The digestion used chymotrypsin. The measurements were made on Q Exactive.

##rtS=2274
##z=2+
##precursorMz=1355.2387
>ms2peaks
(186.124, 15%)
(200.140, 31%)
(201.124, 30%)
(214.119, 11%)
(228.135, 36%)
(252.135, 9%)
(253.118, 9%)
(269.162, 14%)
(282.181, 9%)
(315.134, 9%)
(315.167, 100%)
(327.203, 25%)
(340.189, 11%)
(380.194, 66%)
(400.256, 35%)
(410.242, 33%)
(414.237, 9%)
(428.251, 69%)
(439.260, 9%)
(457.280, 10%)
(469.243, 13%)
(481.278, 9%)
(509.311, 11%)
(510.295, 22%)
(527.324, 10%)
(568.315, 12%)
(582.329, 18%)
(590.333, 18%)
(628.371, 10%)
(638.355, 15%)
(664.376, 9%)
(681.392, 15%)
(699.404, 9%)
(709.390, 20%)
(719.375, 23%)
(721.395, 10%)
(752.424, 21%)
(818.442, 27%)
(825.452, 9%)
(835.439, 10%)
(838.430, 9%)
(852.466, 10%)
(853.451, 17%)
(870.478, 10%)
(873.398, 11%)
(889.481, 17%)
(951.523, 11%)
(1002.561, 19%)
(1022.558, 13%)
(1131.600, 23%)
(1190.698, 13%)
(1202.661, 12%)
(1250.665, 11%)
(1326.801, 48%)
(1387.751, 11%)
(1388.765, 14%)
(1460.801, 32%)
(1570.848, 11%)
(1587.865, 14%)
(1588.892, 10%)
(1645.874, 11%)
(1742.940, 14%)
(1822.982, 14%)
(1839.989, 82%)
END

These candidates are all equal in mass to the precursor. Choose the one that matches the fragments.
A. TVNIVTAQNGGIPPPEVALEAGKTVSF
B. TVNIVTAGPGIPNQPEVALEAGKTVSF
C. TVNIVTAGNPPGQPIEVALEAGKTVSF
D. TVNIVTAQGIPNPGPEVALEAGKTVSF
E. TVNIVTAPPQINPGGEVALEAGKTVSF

C
Number of matched b and y ions: 13 for A, 13 for B, 18 for C, 13 for D and 13 for E.

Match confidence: 90%
Peaks accounted for: 186.124 GK internal; 200.140 NI-CO internal; 201.124 b2; 214.119 VN internal; 228.135 NI internal; 252.135 PPG internal; 253.118 y2; 315.167 b3; 327.203 VNI internal; 340.189 PIE internal; 380.194 PPGQ internal; 400.256 a4; 410.242 b4-H2O; 428.251 b4; 509.311 b5-H2O; 510.295 b5-NH3; 527.324 b5; 590.333 PPGQPI internal; 628.371 b6; 638.355 y6; 681.392 b7-H2O; 699.404 b7; 709.390 y7; 838.430 y8; 852.466 b9-H2O; 853.451 b9-NH3; 870.478 b9; 951.523 y9; 1022.558 y10; 1250.665 y12; 1460.801 y14; 1570.848 b16-H2O; 1645.874 y16; 1742.940 y17; 1822.982 y18-NH3; 1839.989 y18